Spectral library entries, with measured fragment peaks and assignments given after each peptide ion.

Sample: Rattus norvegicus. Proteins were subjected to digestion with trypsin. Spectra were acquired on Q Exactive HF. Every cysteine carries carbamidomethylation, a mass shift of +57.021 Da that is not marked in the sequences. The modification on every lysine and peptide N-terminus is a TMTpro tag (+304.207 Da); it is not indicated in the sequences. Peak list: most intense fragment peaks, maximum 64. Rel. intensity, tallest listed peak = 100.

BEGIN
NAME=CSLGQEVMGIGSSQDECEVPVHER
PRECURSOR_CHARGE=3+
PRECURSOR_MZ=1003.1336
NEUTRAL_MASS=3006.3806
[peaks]
979.483  100 [b6]
637.341  82 [y5]
1078.553  56 [b7]
1628.697  42 [y14]
1266.614  37 [b9]
665.361  34 [b3]
850.440  33 [b5]
722.382  24 [b4]
1209.593  23 [b8]
1269.553  21 [y10]
1154.525  19 [y9]
1025.483  18 [y8]
736.410  16 [y6]
1798.802  16 [y16]
1484.644  15 [y12]
1379.702  14 [b10]
441.220  13 [y3]
1571.675  12 [y13]
552.277  12 [b2]
865.453  10 [y7]
1397.611  10 [y11]
1929.844  8 [y17]
175.119  8 [y1]
465.245  8 [b1]
647.352  8 [b3-18]
186.087  8 [internal GQ]
951.489  6 [a6]
739.409  6
304.161  6 [y2]
1050.557  6 [a7]
1610.668  6
620.315  6 [y5-17]
1741.780  6 [y15]
315.130  5 [internal GQE]
1136.514  5 [y9-18]
333.184  5
962.458  5 [b6-17]
298.103  4
1436.719  4 [b11]
932.556  4
822.445  4 [a5]
258.108  3 [internal QE]
1380.581  3 [y11-17]
1351.706  3 [a10]
290.080  3 [internal EC]
1061.529  3 [b7-17]
1523.754  3 [b12]
2846.243  3
424.194  3 [y3-17]
1553.657  3 [y13-18]
110.071  3 [immonium H]
143.118  2
1248.602  2 [b9-18]
534.267  2 [b2-18]
288.138  2 [internal VMG]
1379.593  2 [y11-18]
138.055  2
481.239  2
1781.782  2 [y16-17]
1252.530  2 [y10-17]
978.481  2
2850.261  2
637.366  2 [a3]
1032.543  2
END
Reliability: very high

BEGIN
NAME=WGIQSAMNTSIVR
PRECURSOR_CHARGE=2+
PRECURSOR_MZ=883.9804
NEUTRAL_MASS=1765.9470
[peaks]
1766.952  100 [p]
1609.828  57
1605.816  50
1276.668  20 [y12]
1106.562  10 [y10]
1591.806  9
491.293  9 [b1]
175.119  8 [y1]
978.503  7 [y9]
463.299  6 [a1]
661.399  6 [b3]
548.315  6 [b2]
1634.814  6
789.458  6 [b4]
1588.795  6
305.214  5 [tag ion]
947.526  5 [b6]
1462.747  5
1537.792  4
230.170  4
1534.781  4
876.490  3 [b5]
891.471  3 [y8]
1219.647  3 [y11]
1078.568  3 [b7]
929.515  3 [b6-18]
633.404  3 [a3]
874.975  3 [p-18(2+)]
1749.928  3
820.435  2 [y7]
233.180  2
1293.657  2 [b9]
858.479  2 [b5-18]
1561.792  2
689.394  2 [y6]
1565.804  2
257.161  2 [y2-17]
1089.536  2 [y10-17]
474.303  2 [y4]
1192.610  2 [b8]
1722.928  2
575.351  2 [y5]
1275.646  2 [b9-18]
672.368  2 [y6-17]
1575.796  2
323.225  1
1362.677  1 [b10-18]
274.187  1 [y2]
232.177  1
110.071  1
451.320  1
END
Reliability: very high